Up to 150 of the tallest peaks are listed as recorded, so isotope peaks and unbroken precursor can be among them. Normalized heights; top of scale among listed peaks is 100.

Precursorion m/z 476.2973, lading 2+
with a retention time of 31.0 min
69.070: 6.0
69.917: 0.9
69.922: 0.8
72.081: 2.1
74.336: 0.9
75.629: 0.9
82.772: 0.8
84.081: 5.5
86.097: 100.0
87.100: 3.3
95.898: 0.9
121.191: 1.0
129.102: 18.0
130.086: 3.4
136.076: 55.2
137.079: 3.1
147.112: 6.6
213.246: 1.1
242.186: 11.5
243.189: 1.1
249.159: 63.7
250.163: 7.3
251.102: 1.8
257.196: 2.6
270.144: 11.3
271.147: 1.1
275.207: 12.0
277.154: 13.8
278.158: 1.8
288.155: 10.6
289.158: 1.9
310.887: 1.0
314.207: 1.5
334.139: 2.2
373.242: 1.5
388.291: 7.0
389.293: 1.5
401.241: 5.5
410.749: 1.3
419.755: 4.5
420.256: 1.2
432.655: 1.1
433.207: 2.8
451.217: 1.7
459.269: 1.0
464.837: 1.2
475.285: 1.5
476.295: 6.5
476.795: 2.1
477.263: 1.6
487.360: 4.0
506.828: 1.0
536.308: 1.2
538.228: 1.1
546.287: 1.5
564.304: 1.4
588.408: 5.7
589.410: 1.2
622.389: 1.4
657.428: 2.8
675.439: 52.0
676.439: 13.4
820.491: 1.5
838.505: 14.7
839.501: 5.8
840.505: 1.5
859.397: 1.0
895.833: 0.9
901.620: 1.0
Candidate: IYSTVLKK (confidence 99%)
Modified residues: none
Calculated monoisotopic mass: 950.5801 Da
Precursor error: -0.0 ppm
Intensity explained: 92%
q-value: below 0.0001
Protein: CTP synthase (pyrG, A0ABN3ZDM4)
Precursor neutral mass: 950.580 Da
Residues whose order the peaks leave open: none
Peaks accounted for:
  86.097 immonium L/I
  249.159 a2
  136.076 immonium Y
  675.439 y6
  129.102 y1-H2O
  838.505 y7
  277.154 b2
  676.439 y6 isotope
  275.207 y2
  242.186 int. LK
  270.144 int. STV-H2O
  288.155 int. STV
  250.163 a2 isotope
  388.291 y3
  147.112 y1
  476.295 precursor²⁺
  588.408 y5
  84.081 immonium K-NH3
  401.241 int. STVL
  419.755 y7²⁺
  487.360 y4
  130.086 y1-NH3
  87.100 immonium L/I isotope
  137.079 immonium Y isotope
  657.428 y6-H2O
  257.196 y2-H2O
  476.795 precursor²⁺ isotope
  72.081 immonium V
  289.158 int. STV isotope
  251.102 int. YS
  278.158 b2 isotope
  451.217 int. YSTV
  820.491 y7-H2O
  389.293 y3 isotope
  546.287 b5-H2O
  314.207 int. TVL
  564.304 b5
  410.749 y7-H2O²⁺
  420.256 y7²⁺ isotope
  589.410 y5 isotope
  536.308 a5
  243.189 int. LK isotope
  271.147 int. STV-H2O isotope

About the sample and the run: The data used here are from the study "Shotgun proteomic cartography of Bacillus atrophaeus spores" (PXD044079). In terms of species, the sample is from Bacillus atrophaeus ATCC 9372. The sample: strain: ATCC 9372; material: spores; extract: SDS-PAGE single band, trypsin digest. The protease here was trypsin. Note that the instrument was Q Exactive HF.